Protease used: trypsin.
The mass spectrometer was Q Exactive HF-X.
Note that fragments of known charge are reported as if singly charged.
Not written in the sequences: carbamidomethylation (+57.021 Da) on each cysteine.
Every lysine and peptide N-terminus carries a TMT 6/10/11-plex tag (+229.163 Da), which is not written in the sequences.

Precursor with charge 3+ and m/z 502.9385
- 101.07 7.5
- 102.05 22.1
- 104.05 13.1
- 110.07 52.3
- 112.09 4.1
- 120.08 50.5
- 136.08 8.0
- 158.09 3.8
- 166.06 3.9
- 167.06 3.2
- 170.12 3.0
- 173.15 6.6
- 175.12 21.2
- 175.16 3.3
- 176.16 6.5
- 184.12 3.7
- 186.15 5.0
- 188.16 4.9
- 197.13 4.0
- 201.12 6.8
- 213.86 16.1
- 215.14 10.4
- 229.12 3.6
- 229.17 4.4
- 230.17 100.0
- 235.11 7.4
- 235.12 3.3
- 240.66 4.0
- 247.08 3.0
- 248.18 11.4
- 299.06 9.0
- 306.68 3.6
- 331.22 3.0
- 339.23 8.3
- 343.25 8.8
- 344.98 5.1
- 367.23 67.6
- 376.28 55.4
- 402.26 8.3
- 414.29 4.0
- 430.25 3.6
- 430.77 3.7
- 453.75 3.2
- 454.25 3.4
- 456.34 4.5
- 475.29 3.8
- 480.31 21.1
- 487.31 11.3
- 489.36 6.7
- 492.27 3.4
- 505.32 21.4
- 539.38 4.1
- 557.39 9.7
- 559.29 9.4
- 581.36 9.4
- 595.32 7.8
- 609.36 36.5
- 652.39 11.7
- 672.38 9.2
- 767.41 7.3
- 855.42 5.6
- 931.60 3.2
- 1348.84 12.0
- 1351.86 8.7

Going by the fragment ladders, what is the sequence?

Since the precursor at m/z 502.9385 has charge 3+, its neutral mass is 1505.794 Da.

y ladder as read from the C-terminus, with water plus a proton (19.018) as the base:
y1 376.28: +357.26 = K(+229.16)
y2 505.32: +129.04 = E
y3 652.39: +147.07 = F
y4 767.41: +115.02 = D
Last y ion to whole peptide (MH+): 739.39 = an unread stretch

b series, read from the N-terminus, starting from a proton (1.007):
b1 367.23: +366.22 = H with the terminal +229.16
b2 480.31: +113.08 = L/I
b3 609.36: +129.05 = E
b5 855.42: +246.06 = possibly D + M
What is left from the last b ion to MH+ less water: 633.37 = an unread stretch

Given the precursor mass, the b ion at 609.36 and the y ion at 767.41 break bonds that are 131.04 apart: M

matched_peptide = HLEMDFEK; calculated_mass = 1505.795 Da. Telling L from I takes more than these masses.

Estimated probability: 99%
Interpreted peaks: 102.05 (E immonium), 104.05 (M immonium), 110.07 (H immonium), 120.08 (F immonium), 184.12 (b_1^2+), 230.17 (intact tag), 240.66 (b_2^2+), 247.08 (int MD), 339.23 (a_1), 367.23 (b_1), 376.28 (y_1), 480.31 (b_2), 487.31 (y_2-H2O), 505.32 (y_2), 581.36 (a_3), 609.36 (b_3), 652.39 (y_3), 767.41 (y_4), 855.42 (b_5)